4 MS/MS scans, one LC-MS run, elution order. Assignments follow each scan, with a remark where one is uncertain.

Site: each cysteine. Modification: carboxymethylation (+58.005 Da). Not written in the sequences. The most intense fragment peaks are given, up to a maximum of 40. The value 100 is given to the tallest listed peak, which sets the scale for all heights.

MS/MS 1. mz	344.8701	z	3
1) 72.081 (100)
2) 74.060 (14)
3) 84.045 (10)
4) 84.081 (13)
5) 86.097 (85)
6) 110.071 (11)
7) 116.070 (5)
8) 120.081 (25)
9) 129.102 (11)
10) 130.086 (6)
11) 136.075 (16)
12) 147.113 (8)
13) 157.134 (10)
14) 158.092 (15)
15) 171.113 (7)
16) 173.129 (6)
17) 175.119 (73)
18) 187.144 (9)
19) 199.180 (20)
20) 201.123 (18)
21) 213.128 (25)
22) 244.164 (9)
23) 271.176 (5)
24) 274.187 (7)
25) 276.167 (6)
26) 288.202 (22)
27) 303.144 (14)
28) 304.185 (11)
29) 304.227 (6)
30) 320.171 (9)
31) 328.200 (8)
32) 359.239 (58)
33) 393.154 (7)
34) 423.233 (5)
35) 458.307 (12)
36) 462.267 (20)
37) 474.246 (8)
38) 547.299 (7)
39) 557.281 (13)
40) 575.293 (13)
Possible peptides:
1) YRPGTVALR (prob. 0.95)
Elemental formula: C46H77N15O12; Calculated mass: 1031.5876 Da
Fragment matches: 72.08 is V immonium, 74.06 is T immonium, 86.10 is L/I immonium, 136.08 is Y immonium, 158.09 is y1-NH3+, 171.11 is int(VA), 173.13 is int(TV-CO), 175.12 is y1+, 201.12 is int(TV), 271.18 is y2-NH3+, 288.20 is y2+, 303.14 is b2-NH3+, 320.17 is b2+, 359.24 is y3+, 458.31 is y4+, 474.25 is b4+, 547.30 is a5+, 557.28 is b5-H2O+, 575.29 is b5+

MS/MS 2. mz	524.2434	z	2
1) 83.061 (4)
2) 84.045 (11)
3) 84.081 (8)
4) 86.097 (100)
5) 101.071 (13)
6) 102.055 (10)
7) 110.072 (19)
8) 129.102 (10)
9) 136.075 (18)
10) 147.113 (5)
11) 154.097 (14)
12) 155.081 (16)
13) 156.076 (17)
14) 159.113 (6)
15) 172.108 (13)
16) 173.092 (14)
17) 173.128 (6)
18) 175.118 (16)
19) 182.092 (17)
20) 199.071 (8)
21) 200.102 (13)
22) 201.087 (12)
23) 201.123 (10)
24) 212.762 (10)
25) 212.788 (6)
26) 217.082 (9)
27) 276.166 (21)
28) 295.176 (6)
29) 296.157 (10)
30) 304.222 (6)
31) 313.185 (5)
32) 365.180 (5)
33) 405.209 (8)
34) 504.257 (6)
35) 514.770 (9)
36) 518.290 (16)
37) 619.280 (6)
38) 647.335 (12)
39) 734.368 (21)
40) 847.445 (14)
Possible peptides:
1) AELDDTPMR (prob. 0.70)
Fragment matches: 84.05 is E-H2O immonium, 86.10 is L/I immonium, 102.06 is E immonium, 173.09 is a2+, 175.12 is y1+, 201.09 is b2+, 296.16 is b3-H2O+, 504.26 is y4+, 619.28 is y5+
Likely co-fragmented peptide: QALSEIETR, 2+, precursor 523.78. Ions: 200.10 is b2+, 276.17 is y2+, 313.19 is b3+, 405.21 is y3+, 518.29 is y4+, 647.34 is y5+, 734.37 is y6+

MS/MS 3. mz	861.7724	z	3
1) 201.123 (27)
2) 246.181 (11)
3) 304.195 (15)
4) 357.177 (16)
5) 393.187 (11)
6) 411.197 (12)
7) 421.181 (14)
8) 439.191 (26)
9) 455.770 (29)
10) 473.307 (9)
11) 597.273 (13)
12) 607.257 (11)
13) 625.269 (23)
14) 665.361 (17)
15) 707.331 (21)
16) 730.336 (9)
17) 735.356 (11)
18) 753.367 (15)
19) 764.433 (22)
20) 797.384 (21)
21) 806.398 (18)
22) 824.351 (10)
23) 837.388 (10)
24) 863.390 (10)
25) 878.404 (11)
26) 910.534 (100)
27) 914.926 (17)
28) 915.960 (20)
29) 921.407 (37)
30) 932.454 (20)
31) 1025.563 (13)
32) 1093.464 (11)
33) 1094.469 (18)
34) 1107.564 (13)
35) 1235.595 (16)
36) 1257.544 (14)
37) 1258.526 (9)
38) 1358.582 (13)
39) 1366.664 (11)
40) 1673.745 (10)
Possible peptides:
1) ETAHWKPPPWNDVDPPKDNIVK (prob. 0.90)
Elemental formula: C119H175N31O34; Calculated mass: 2582.2918 Da; From protein: NADH dehydrogenase [ubiquinone] iron-sulfur protein 2, mitochondrial (NDUFS2, F7D5V5); Taxon: Callithrix jacchus
Fragment matches: 246.18 is y2+, 411.20 is a4+, 421.18 is b4-H2O+, 439.19 is b4+, 455.77 is y8++, 473.31 is y4+, 597.27 is a5+, 607.26 is b5-H2O+, 625.27 is b5+, 665.36 is int(PPKDNI), 730.34 is b12++, 735.36 is b6-H2O+, 753.37 is b6+, 837.39 is b14++, 910.53 is y8+, 915.96 is y16++, 1025.56 is y9+, 1673.75 is b14+

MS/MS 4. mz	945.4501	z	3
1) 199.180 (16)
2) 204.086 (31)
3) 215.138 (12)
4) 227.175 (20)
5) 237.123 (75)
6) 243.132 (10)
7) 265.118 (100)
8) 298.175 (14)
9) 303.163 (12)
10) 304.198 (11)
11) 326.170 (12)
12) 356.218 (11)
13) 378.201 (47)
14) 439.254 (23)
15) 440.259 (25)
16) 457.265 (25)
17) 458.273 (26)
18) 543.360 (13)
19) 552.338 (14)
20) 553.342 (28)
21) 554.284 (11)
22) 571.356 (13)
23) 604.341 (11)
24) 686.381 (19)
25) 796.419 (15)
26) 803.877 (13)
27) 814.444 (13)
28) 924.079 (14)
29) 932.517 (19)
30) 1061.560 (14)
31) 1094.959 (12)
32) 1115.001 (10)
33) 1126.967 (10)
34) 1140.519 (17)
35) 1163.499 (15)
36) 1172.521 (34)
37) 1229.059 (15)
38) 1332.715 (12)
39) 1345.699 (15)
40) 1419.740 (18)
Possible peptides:
1) TYLLDGSCM[Oxidation]VEESGTLESQLEATKR (prob. 0.90)
Elemental formula: C117H192N30O47S2; Calculated mass: 2833.2998 Da
Fragment matches: 199.18 is int(LL-CO), 215.14 is int(TL), 227.18 is int(LL), 237.12 is a2+, 243.13 is int(LE), 265.12 is b2+, 378.20 is b3+, 458.27 is y4-NH3+, 604.34 is y5+, 932.52 is y8+, 1061.56 is y9+, 1115.00 is y20++, 1140.52 is y21-CH4SO++, 1163.50 is y21-H2O++, 1172.52 is y21++, 1229.06 is y22++, 1332.72 is y12+, 1419.74 is y13+

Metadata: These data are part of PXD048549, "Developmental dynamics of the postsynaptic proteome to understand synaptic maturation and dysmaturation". Species in the dataset: Callithrix jacchus and Mus musculus. Postsynaptic density purified by differential and sucrose gradient centrifugation; reduction, carboxymethylation, desalting, trypsin digestion; nano-LC C18 250 min gradient on Q Exactive HF-X, positive mode, top-10 data-dependent acquisition, label-free quantification. Sample conditions: health: normal; time: adult; extract: postsynaptic density fraction. Cleaved with trypsin. The measurements used Q Exactive HF-X as the mass spectrometer and HCD for fragmentation.